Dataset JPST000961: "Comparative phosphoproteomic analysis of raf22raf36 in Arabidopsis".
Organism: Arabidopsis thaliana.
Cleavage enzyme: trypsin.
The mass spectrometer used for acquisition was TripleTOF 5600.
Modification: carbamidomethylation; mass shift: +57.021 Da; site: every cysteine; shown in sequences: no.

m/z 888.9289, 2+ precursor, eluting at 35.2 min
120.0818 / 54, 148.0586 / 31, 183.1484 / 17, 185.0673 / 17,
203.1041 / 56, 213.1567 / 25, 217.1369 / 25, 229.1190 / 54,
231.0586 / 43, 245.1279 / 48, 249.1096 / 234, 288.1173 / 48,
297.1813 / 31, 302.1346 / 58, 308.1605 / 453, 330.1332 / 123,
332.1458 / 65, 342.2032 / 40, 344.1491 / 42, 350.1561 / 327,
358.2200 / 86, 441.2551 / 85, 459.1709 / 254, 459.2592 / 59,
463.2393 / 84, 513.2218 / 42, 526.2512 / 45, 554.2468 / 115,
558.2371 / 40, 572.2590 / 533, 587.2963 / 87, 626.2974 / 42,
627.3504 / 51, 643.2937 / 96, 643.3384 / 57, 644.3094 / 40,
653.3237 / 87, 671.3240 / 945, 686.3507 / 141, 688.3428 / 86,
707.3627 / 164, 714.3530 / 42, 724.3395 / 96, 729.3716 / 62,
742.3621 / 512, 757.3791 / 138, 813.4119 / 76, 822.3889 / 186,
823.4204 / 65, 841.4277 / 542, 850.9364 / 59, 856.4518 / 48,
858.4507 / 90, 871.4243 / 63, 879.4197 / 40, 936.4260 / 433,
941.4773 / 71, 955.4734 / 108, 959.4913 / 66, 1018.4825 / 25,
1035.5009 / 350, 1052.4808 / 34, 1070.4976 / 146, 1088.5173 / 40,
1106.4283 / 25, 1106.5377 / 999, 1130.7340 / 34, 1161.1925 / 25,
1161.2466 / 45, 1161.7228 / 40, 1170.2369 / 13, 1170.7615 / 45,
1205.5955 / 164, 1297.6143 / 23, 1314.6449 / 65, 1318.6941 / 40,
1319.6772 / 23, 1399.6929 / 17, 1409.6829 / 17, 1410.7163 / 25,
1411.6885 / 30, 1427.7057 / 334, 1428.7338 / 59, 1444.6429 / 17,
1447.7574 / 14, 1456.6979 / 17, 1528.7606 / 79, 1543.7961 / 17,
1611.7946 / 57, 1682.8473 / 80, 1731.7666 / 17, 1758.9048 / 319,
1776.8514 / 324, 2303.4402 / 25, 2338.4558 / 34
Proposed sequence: DDVELVAVNDPFITTE
Chance of being right: 0.99
Modified residues: none
Molecular formula: C78H121N17O30
Bonds covered: 13 of 15
Termini: one end was not made by the enzyme
Order not shown by the fragments: P11-F12
Labelled peaks:
120.0818,immonium F
148.0586,y1
203.1041,int TT
229.1190,int VE
231.0586,b2
245.1279,int PF
249.1096,y2
302.1346,a3
330.1332,b3
332.1458,y3-H2O
342.2032,int VEL
350.1561,y3
459.1709,b4
459.2592,int PFIT
463.2393,y4
554.2468,b5-H2O
572.2590,b5
653.3237,b6-H2O
671.3240,b6
707.3627,y6
724.3395,b7-H2O
742.3621,b7
822.3889,y7
823.4204,b8-H2O
841.4277,b8
936.4260,y8
955.4734,b9
1018.4825,y9-NH3
1035.5009,y9
1052.4808,b10-H2O
1070.4976,b10
1088.5173,y10-H2O
1106.5377,y10
1205.5955,y11
1297.6143,b12-NH3
1314.6449,b12
1318.6941,y12
1409.6829,b13-H2O
1427.7057,b13
1447.7574,y13
1528.7606,b14
1611.7946,b15-H2O
1776.8514,precursor